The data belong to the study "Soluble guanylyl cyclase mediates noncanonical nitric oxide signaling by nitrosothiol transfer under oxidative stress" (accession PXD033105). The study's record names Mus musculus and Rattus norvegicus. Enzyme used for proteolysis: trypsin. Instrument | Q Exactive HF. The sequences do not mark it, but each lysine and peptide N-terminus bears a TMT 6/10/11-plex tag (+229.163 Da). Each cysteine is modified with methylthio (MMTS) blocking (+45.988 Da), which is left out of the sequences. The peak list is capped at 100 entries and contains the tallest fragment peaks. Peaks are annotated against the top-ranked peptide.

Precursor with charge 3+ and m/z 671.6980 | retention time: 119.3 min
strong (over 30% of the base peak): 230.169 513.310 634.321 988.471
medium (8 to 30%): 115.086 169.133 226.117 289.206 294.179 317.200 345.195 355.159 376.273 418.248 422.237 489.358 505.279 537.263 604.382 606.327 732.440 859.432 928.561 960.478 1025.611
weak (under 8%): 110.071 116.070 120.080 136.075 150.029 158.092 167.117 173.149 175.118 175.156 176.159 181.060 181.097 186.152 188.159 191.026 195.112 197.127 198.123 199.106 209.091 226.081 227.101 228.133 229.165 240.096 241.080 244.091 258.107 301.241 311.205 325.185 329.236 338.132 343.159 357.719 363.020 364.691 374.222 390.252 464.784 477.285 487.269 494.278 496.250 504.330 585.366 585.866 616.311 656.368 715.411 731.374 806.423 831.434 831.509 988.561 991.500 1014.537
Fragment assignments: [(376.27, "y1"), (489.36, "y2"), (604.38, "y3"), (732.44, "y4"), (831.51, "y5"), (928.56, "y6"), (464.78, "y6++"), (1025.61, "y7"), (513.31, "y7++"), (317.20, "b1"), (418.25, "b2"), (505.28, "b3"), (634.32, "b4"), (731.37, "b5"), (859.43, "b6"), (988.47, "b7"), (294.18, "y3-NH3++"), (715.41, "y4-NH3"), (357.72, "y4-H2O++"), (487.27, "b3-H2O"), (616.31, "b4-H2O"), (289.21, "a1"), (390.25, "a2"), (477.29, "a3"), (606.33, "a4"), (831.43, "a6"), (960.48, "a7"), (167.12, "internal-PP-CO"), (169.13, "internal-PV-CO"), (195.11, "internal-PP"), (197.13, "internal-PV"), (198.12, "internal-PQ-CO"), (199.11, "internal-EP-CO"), (209.09, "internal-EP-H2O"), (226.12, "internal-PQ"), (227.10, "internal-EP"), (228.13, "internal-VQ"), (240.10, "internal-QE-H2O"), (244.09, "internal-QD"), (258.11, "internal-QE"), (325.19, "internal-PVQ"), (343.16, "internal-VQD"), (355.16, "internal-EPQ"), (422.24, "internal-PPVQ"), (537.26, "internal-PPVQD"), (230.17, "tag ion")]
First choice: STSEPQEPPVQDLK - 0.99
Chemical formula: C82[13C]8H147N19[15N]2O30
Monoisotopic mass: 2012.0832 Da
Share of listed intensity explained: 85%
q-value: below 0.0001
Observed mass: 2012.072 Da
Order not shown by the fragments: none